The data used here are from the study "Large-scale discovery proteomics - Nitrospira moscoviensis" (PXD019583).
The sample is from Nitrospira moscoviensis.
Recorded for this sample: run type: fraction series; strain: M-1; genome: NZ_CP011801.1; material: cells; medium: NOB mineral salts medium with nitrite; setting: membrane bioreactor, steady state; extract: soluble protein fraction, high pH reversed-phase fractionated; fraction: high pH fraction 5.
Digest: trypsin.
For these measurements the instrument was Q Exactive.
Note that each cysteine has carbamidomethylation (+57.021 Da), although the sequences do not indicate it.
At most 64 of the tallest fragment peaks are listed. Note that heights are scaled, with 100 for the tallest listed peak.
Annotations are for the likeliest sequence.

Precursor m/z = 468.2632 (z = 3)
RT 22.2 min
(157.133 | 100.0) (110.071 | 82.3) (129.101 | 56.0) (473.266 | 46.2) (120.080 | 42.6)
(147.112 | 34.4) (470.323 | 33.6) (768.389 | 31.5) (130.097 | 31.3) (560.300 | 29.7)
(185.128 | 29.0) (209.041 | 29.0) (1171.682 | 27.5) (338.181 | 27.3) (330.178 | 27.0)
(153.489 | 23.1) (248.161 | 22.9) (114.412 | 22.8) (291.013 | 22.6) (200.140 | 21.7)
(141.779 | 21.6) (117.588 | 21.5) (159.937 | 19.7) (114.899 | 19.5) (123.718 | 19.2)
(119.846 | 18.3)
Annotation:
imm. H 110.071
y1-H2O 129.101
y1 147.112
a2 157.133
b2 185.128
y2 248.161
int(LSH) 338.181
y4 473.266
y5 560.300
y7 768.389
What it could be:
#1 LALSHLHASPQTK: 99%
Modifications: none; Elemental formula: C62H103N19O18; Calculated monoisotopic mass: 1401.7728 Da; Matched intensity: 53%; Protein: Uncharacterized protein (NITMOv2_1264, A0A0K2GAR3); Protein positions: 164-176; Organism: Nitrospira moscoviensis; Residues the ladder does not order: L1-A2, L3-L6, H7-A8, P10-Q11